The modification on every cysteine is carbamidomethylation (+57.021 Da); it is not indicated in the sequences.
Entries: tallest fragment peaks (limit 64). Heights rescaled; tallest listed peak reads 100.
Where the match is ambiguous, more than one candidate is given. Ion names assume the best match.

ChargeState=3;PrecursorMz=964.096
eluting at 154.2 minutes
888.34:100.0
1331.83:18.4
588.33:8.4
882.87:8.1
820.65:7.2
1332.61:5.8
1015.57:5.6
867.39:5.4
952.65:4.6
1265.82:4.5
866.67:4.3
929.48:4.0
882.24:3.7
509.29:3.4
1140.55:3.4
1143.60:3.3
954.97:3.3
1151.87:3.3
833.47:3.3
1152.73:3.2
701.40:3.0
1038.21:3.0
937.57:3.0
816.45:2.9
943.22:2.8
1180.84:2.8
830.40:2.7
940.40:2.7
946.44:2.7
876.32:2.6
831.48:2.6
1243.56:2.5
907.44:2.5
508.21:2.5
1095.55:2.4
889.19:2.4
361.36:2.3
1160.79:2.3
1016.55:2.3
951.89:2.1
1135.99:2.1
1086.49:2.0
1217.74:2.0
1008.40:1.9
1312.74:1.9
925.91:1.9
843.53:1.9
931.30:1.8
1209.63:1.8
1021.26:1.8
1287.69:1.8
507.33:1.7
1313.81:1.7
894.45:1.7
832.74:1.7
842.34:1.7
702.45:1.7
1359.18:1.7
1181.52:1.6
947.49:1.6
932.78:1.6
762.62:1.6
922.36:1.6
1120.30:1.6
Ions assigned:
361.36 → y3 +GER
588.33 → y6 +GGL
701.40 → y7 +L
830.40 → y8 +E
1140.55 → y10 +YM[Oxidation]
1331.83 → y23^2+
888.34 → y23^3+
1095.55 → b18^2+
1265.82 → b22^2+
702.45 → y7 isotope
First choice: EVPMDDNFREAFNNAYM[Oxidation]ELGGLGER (toss-up, 60%); alternatively EVPM[Oxidation]DDNFREAFNNAYMELGGLGER (long shot, 25%)

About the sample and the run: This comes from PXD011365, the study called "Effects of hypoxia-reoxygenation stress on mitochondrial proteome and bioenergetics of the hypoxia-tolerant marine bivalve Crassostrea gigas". The sample was obtained from Magallana gigas. Experimental condition: material: gill mitochondria; extract: phosphoprotein-enriched mitochondrial proteins. Enzyme: trypsin. Fragmentation type: CID. Low-resolution MS/MS; allow 0.5 m/z on fragment masses.